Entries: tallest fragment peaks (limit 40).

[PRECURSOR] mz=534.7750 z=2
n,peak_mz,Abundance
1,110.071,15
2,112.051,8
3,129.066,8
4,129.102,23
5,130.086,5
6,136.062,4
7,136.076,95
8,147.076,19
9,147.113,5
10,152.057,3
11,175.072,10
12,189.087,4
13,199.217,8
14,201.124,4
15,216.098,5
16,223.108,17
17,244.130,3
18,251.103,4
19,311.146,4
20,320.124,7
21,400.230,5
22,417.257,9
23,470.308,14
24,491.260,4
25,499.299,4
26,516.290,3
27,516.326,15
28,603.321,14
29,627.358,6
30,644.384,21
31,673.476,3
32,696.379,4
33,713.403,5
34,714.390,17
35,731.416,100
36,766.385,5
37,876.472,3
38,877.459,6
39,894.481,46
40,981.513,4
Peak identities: [(731.416, "y6"), (136.076, "Y immonium"), (894.481, "y7"), (129.102, "y1-H2O"), (644.384, "y5"), (147.076, "a2"), (223.108, "internal-SY-CO"), (714.390, "y6-NH3"), (516.326, "y4"), (175.072, "b2"), (417.257, "y3"), (320.124, "b3-H2O"), (877.459, "y7-NH3"), (627.358, "y5-NH3"), (216.098, "internal-SQ"), (713.403, "y6-H2O"), (130.086, "y1-NH3"), (400.230, "y3-NH3"), (147.113, "y1"), (251.103, "internal-SY"), (499.299, "y4-NH3"), (491.260, "y8++"), (981.513, "y8"), (876.472, "y7-H2O"), (244.130, "y2-NH3")]
Matches:
* SSYSQVRNK (0.99)
Elemental formula: C44H73N15O16
Theoretical neutral mass: 1067.5360 Da
Explained intensity: 81%
Bond coverage: 7 of 8
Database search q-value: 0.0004
Organism: Homo sapiens
Measured neutral mass: 1067.535 Da
Order not fixed by the main ion series: R7-N8

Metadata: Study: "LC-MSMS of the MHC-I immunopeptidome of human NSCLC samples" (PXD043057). The origin of the sample is Homo sapiens. The sample: material: lung tumor tissue; clinical group: non-small cell lung carcinoma; extract: MHC class I immunoprecipitation (W6/32), eluted peptides. Digestion: none; peptides measured without protease treatment. Analysis was carried out on orbitrap.